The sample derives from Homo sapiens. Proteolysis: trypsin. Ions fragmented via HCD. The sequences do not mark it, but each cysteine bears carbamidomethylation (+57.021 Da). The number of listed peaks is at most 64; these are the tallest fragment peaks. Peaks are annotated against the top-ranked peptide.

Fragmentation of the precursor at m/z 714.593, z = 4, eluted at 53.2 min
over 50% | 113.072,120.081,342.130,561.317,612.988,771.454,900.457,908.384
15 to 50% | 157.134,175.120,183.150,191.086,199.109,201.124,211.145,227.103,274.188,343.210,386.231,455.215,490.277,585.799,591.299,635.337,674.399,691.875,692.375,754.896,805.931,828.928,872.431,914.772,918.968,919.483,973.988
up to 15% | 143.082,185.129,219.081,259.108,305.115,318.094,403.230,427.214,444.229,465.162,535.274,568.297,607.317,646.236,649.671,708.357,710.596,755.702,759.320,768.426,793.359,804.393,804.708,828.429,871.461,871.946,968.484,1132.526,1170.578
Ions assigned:
120.081 imm F
175.120 y1
318.094 internal SDD
343.210 y3
386.231 y7^2
465.162 internal FSDD
490.277 y4
561.317 y5
649.671 y17^3
674.399 y6
754.896 y13^2
771.454 y7
828.429 y14^2
828.928 y14^2 M+1
871.946 y15^2
900.457 y16^2
914.772 y24^3
973.988 y17^2
1132.526 y20^2
Best match: (+42.01)-ALSMFSDDFGSFMRPHSEPLAFPAR
ID confidence: 99%
Modified residues: acetylation on the N-terminus; Intensity explained: 37%; Bonds covered: 13 of 24; From protein: Heat shock protein beta-7 (HSPB7, Q9UBY9); Order not shown by the fragments: L2-F5, S6-D8, M13-E18, P23-A24